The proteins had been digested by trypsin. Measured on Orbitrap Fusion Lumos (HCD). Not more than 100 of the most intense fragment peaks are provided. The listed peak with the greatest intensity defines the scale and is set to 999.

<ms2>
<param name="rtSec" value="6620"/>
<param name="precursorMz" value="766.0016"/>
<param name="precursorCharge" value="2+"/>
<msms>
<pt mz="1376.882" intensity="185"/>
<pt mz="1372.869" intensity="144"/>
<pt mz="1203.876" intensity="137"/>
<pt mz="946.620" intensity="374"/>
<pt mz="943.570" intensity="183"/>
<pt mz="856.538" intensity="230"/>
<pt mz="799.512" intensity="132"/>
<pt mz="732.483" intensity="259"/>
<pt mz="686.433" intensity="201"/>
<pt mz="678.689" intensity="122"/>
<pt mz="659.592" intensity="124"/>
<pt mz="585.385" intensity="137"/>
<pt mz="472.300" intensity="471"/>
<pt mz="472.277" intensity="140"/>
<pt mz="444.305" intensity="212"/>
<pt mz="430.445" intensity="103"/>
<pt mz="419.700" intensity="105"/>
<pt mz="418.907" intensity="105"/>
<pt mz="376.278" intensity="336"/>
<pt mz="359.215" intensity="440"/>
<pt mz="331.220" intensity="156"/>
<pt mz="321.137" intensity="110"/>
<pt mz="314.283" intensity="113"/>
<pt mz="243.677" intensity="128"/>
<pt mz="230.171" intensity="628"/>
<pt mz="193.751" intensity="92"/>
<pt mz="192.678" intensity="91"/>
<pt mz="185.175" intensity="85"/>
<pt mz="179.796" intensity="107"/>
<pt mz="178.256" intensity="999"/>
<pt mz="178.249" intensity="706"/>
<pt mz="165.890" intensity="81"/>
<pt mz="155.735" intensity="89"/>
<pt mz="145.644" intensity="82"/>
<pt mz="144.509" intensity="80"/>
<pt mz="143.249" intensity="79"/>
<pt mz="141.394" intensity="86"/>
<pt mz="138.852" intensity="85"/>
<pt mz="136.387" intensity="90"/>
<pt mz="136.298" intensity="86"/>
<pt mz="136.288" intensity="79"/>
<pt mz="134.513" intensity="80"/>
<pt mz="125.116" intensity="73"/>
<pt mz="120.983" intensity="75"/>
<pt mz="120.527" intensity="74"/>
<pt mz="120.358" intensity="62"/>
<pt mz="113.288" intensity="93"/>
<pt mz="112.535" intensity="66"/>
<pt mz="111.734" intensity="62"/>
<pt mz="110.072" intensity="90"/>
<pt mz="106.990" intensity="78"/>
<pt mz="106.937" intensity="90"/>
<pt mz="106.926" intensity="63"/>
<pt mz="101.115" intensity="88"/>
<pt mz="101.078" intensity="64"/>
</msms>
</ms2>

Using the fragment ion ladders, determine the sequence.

Precursor m/z 766.0016 at 2+ works out to 1529.989 Da neutral mass.

y ions, from the C-terminus, starting at water plus a proton (19.018):
y1 376.278: +357.260 = K(+229.16)
y ion 732.483: +356.205 = an unassigned stretch
y ion 946.620: +214.137 = a gap that could be L/I + T
What is left from the last y ion to MH+: 584.38 = an unassigned stretch

For the b series, read from the N-terminus and start from a proton (1.007):
b1 359.215: +358.208 = E with the terminal +229.16
b2 472.300: +113.085 = L/I
b3 585.385: +113.085 = L/I
b4 686.433: +101.048 = T
b5 799.512: +113.079 = L/I
b6 856.538: +57.026 = G
b7 943.570: +87.032 = S
Going from the last b ion to the whole peptide (MH+ minus water): 569.42 = an unassigned stretch

Given the precursor mass, the b ion at 943.570 and the y ion at 376.278 break bonds that are 212.16 apart: a gap that could be L/I + V

Combined: (tmt)-ELLTLGS{212.16}K(tmt). These steps give only the mass of each gap. L = Leu or Ile.

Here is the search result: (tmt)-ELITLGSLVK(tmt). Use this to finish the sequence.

- LV: calculated 212.152, observed 212.16
Peptide mass: 1529.980 Da (calculated).

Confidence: confident
What each peak is: 230.17 (intact tag); 331.22 (a1); 359.22 (b1); 376.28 (y1); 444.31 (a2); 472.30 (b2); 585.39 (b3); 686.43 (b4); 732.48 (y5); 799.51 (b5); 856.54 (b6); 943.57 (b7); 946.62 (y7)